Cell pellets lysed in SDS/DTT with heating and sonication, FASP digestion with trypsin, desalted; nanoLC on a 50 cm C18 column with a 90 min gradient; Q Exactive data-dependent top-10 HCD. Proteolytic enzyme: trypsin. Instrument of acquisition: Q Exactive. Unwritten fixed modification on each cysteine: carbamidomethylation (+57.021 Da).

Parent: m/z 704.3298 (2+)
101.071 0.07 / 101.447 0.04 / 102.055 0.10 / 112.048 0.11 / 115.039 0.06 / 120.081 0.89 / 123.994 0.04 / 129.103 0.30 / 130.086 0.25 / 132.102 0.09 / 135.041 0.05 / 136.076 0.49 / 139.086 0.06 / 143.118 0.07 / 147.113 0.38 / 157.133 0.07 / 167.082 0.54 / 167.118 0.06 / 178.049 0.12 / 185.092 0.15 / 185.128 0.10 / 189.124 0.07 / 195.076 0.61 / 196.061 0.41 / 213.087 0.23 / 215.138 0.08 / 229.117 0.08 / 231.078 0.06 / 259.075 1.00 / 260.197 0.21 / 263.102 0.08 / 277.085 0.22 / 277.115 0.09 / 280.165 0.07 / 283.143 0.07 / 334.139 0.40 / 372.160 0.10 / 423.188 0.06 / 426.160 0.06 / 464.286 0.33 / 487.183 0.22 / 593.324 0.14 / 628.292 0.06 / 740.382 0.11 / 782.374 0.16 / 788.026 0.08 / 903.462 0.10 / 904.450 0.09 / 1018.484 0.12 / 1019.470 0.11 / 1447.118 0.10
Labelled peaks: 147.113 y(1) +K, 260.197 y(2) +L, 464.286 y(4) +GF, 593.324 y(5) +E, 903.462 y(7) +YF, 1018.484 y(8) +D, 277.085 b(2) +EM[+15.9949], 129.103 y(1)-18, 130.086 y(1)-17, 213.087 b(2)-64, 259.075 b(2)-18, 372.160 b(3)-18, 487.183 b(4)-18, 102.055 a(1), 229.117 internal LD, 334.139 internal FEG, 120.081 imm F, 136.076 imm Y
Leading candidate: EM[+15.9949]LDYFEGFLK (99%)
Mods: oxidation on M2 | Chemical formula: C66H94N12O20S | Precursor mass error: +1.6 ppm | Matched intensity: 58% | Backbone bonds with an ion: 7 of 10 | Measured neutral mass: 1406.645 Da